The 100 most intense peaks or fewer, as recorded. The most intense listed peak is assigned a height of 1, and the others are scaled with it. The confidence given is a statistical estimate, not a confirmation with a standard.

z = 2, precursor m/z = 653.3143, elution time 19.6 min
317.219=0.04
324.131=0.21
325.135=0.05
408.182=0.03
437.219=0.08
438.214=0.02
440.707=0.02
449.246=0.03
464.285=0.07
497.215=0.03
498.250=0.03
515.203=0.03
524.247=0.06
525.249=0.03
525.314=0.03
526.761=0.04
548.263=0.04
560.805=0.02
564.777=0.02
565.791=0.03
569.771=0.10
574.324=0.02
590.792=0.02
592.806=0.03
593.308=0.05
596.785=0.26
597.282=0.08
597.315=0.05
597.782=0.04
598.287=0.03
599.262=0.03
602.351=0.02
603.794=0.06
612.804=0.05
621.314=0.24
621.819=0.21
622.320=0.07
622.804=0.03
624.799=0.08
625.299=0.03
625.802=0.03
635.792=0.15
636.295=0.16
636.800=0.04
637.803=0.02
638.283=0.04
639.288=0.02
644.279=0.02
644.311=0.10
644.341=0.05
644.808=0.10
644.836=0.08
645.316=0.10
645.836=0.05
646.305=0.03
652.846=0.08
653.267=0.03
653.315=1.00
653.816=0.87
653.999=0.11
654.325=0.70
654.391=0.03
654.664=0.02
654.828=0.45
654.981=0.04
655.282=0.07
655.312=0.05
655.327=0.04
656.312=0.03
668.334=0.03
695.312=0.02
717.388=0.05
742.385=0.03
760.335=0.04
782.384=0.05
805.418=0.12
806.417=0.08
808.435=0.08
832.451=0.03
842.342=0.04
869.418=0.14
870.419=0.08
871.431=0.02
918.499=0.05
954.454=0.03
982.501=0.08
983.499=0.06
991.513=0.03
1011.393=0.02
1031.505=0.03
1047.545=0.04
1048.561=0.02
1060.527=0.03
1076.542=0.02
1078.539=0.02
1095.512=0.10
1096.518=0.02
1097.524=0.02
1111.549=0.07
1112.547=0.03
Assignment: GHELSNGM[Oxidation]FGIK
P(correct): 99%
Mods: oxidation on M8; Chemical formula: C56H88N16O18S; Calculated mass: 1304.6183 Da; Mass error: -3.3 ppm; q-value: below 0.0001; Measured neutral mass: 1304.614 Da
Peak assignments: 317.219 [y3+], 324.131 [b3+], 325.135 [b3+ M+1], 437.219 [b4+], 464.285 [y4+], 515.203 [b10-NH3++], 524.247 [b5+], 525.249 [b5+ M+1], 592.806 [y11-CH4SO++], 621.314 [prec-CH4SO++], 621.819 [prec-CH4SO++ M+1], 622.320 [prec-CH4SO++ M+2], 624.799 [y11++], 625.299 [y11++ M+1], 625.802 [y11++ M+2], 638.283 [b6+], 639.288 [b6+ M+1], 644.311 [prec-H2O++], 644.808 [prec-H2O++ M+1], 653.315 [prec++], 653.816 [prec++ M+1], 668.334 [y6+], 695.312 [b7+], 782.384 [y7+], 805.418 [y8-CH4SO+], 806.417 [y8-CH4SO+ M+1], 842.342 [b8+], 869.418 [y8+], 870.419 [y8+ M+1], 918.499 [y9-CH4SO+], 982.501 [y9+], 983.499 [y9+ M+1], 1047.545 [y10-CH4SO+], 1111.549 [y10+], 1112.547 [y10+ M+1]

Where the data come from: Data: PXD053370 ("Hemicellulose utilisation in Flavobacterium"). Organism: Flavobacterium sp. F52. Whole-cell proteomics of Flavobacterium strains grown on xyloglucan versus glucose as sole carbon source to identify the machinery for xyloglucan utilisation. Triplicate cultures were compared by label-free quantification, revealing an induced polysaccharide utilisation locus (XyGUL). Enzyme: trypsin. Acquisition instrument: Orbitrap Fusion.